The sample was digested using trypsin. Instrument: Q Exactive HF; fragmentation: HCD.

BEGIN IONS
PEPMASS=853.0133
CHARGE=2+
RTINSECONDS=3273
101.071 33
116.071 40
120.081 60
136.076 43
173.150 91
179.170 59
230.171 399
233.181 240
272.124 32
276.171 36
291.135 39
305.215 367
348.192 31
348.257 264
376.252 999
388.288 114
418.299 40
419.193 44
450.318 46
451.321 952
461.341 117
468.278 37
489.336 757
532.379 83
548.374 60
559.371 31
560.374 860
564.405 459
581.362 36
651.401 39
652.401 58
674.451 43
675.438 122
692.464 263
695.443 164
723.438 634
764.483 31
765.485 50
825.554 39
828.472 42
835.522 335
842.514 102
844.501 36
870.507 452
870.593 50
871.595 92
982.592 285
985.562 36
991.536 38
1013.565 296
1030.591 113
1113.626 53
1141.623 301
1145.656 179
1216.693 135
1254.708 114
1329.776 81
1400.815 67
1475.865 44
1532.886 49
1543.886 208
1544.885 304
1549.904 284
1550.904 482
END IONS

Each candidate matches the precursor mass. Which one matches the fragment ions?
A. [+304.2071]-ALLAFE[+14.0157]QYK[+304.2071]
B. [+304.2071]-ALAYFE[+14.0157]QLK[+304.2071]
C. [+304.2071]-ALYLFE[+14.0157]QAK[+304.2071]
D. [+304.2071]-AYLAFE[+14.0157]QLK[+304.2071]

[+304.2071]-ALAYFE[+14.0157]QLK[+304.2071], labeled B. The matched b and y ions number 6 for A, 16 for B, 8 for C and 13 for D.

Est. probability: 90%
Identified fragments: 101.071 [immonium Q]; 120.081 [immonium F]; 136.076 [immonium Y]; 272.124 [int. E[+14.0157]Q]; 291.135 [int. FE[+14.0157]]; 305.215 [cleaved tag]; 348.192 [int. LAY]; 348.257 [a1]; 376.252 [b1]; 419.193 [int. FE[+14.0157]Q]; 451.321 [y1]; 461.341 [a2]; 489.336 [b2]; 532.379 [a3]; 560.374 [b3]; 564.405 [y2]; 674.451 [y3-H2O]; 675.438 [y3-NH3]; 692.464 [y3]; 695.443 [a4]; 723.438 [b4]; 835.522 [y4]; 842.514 [a5]; 844.501 [precursor-NH3(2+)]; 870.507 [b5]; 982.592 [y5]; 1013.565 [b6]; 1113.626 [a7]; 1141.623 [b7]; 1145.656 [y6]; 1216.693 [y7]; 1254.708 [b8]; 1329.776 [y8]